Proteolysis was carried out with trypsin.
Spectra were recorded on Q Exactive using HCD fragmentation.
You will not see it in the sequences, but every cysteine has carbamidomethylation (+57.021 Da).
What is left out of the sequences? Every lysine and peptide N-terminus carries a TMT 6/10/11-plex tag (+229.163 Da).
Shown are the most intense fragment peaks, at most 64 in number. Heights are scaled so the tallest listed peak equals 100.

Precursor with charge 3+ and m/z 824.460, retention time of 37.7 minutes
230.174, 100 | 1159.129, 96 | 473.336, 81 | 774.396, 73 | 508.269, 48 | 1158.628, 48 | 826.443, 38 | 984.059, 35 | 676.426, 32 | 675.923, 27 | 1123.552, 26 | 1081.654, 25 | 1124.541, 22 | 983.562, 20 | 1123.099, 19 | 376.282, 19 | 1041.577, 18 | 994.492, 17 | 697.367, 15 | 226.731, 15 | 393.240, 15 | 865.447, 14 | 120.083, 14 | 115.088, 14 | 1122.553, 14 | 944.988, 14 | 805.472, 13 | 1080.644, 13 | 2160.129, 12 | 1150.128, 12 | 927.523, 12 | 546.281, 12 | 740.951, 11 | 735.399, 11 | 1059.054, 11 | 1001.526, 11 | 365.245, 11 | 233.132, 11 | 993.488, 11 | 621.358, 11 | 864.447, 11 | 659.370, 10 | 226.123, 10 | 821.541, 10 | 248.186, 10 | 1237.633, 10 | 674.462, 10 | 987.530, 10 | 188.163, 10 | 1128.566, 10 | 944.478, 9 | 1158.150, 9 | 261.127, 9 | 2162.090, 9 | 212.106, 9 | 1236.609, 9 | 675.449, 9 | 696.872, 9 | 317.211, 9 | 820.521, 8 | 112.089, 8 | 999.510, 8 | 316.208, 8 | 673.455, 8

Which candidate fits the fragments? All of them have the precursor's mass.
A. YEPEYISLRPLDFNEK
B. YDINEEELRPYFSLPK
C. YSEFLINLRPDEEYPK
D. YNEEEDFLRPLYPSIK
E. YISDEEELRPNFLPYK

Which one? B, YDINEEELRPYFSLPK.

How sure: very strong, 99%
Fragment matches:
m/z 376.282: y1
m/z 473.336: y2
m/z 673.455: y4
m/z 820.521: y5
m/z 1080.644: y7
m/z 393.240: b1
m/z 508.269: b2
m/z 621.358: b3
m/z 735.399: b4
m/z 864.447: b5
m/z 993.488: b6
m/z 365.245: a1
m/z 112.089: Imm-R-NH3
m/z 120.083: Imm-F
m/z 230.174: intact tag